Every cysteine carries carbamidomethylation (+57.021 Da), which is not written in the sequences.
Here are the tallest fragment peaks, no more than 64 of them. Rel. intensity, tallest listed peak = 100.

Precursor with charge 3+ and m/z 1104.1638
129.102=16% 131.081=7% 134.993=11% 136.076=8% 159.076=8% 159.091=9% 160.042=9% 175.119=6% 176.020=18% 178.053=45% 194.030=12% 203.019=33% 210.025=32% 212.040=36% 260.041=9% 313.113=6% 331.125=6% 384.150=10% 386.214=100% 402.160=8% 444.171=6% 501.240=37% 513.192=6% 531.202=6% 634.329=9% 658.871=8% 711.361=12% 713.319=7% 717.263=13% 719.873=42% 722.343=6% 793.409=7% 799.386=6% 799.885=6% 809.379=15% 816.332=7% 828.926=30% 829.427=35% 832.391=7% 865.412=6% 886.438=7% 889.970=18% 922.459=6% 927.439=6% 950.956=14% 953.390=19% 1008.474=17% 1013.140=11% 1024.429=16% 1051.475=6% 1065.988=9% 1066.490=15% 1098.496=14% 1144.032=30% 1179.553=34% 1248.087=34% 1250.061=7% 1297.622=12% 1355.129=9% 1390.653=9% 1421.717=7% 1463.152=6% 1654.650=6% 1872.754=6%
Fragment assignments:
y4 386.214
y13++ 719.873
y5 501.240
y15++ iso1 829.427
y22++ 1179.553
y23++ 1248.087
y15++ 828.926
y21++ 1144.032
b10 953.390
y18++ 1008.474
b11 1024.429
y19++ iso1 1066.490
y17++ 950.956
parent-NH3+++ 1098.496
b8 717.263
y24++ 1297.622
y13-NH3++ 711.361
b5-H2O 384.150
y25++ 1355.129
y26++ 1390.653
y19++ 1065.988
immonium Y 136.076
b2 159.076
b5 402.160
b9 816.332
y14++ 793.409
a2 131.081
y16++ 886.438
y7 713.319
y13-NH3 1421.717
y30+++ 1051.475
b6 531.202
b6-H2O 513.192
b28++ 1463.152
b19 1872.754
b17 1654.650
y1 175.119
b4 331.125
b4-H2O 313.113
Match: SADGAEADVHAGVDDEDAFPPYVLRPDDGGPR - 99%
Modified residues: none; Mass error: -3.5 ppm; Matched intensity: 65%; Protein: Endoribonuclease Dicer (Dicer1, Q8R418); Residues: 593-624; Species: Mus musculus; Precursor neutral mass: 3309.470 Da

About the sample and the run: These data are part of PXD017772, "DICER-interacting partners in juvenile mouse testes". The sample was prepared from Mus musculus. Recorded for this sample: material: testis lysate; time: 17-18 days postpartum; treatment: anti-DICER immunoprecipitation; extract: immunoprecipitate, on-bead trypsin digest. Protease used: trypsin. Fragmentation: HCD; instrument: Q Exactive HF-X.